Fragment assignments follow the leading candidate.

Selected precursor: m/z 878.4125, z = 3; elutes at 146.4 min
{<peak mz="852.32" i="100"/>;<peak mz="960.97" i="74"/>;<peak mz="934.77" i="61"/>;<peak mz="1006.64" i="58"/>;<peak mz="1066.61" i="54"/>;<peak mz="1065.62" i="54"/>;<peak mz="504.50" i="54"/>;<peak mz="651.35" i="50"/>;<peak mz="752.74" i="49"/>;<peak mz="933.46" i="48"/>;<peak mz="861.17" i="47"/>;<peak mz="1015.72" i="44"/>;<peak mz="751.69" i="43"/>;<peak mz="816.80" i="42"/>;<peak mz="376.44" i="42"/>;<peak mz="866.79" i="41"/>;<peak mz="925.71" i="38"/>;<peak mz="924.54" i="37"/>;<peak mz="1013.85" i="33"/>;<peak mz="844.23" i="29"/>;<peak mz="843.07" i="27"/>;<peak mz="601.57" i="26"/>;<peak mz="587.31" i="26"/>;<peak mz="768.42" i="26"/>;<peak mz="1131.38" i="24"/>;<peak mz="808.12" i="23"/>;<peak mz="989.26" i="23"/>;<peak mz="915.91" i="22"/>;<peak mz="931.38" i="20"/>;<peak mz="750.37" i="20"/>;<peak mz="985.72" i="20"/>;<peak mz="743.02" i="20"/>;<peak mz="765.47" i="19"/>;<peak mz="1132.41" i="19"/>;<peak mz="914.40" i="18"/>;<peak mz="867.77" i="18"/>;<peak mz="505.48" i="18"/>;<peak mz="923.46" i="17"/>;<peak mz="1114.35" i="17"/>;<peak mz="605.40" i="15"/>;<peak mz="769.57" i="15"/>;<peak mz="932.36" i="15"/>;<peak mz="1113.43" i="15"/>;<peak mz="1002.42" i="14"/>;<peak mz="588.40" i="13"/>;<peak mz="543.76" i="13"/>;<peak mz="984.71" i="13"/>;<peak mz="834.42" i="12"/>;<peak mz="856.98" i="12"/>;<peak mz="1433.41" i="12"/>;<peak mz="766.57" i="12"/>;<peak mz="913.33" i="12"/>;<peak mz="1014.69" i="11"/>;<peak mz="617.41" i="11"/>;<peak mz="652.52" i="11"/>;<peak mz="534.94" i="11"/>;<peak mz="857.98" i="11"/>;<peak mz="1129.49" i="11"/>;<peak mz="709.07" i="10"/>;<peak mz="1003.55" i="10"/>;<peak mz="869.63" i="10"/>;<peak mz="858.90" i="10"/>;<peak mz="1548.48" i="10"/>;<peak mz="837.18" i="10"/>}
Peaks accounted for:
- 376.44: y1
- 504.50: y2
- 651.35: y3
- 765.47: y4
- 866.79: y5
- 923.46: y6
- 751.69: y11^2
- 816.80: y12^2
- 852.32: y13^2
- 933.46: y14^2
- 605.40: b5
- 768.42: b6
- 931.38: b7
- 1002.42: b8
- 934.77: b16^2
- 1065.62: b18^2
- 1129.49: b19^2
- 743.02: y11-H2O^2
- 843.07: y13-H2O^2
- 587.31: b5-H2O
- 750.37: b6-H2O
- 914.40: b7-NH3
- 505.48: y2 13C
- 652.52: y3 13C
- 766.57: y4 13C
- 769.57: b6 13C
- 867.77: y5 13C
- 932.36: b7 13C
- 1003.55: b8 13C
Match: ETFNLYYAESDVDYGTNFQK[TMT6plex] (99%)
Mods: a TMT 6/10/11-plex tag on K20 | Theoretical neutral mass: 2632.2172 Da | Mass error: -0.6 ppm | Intensity explained: 51% | Protein's organism: Mus musculus

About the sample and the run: The analysed material came from Mus musculus. Conditions of this sample: strain: C2C12; material: myoblast cells; treatment: APEX-galectin-1 proximity labeling; extract: streptavidin enrichment of biotinylated proteins. Digested with trypsin. The instrument was Orbitrap Fusion, and the fragmentation method was CID. Fragments were measured at unit resolution, so match them within 0.5 m/z.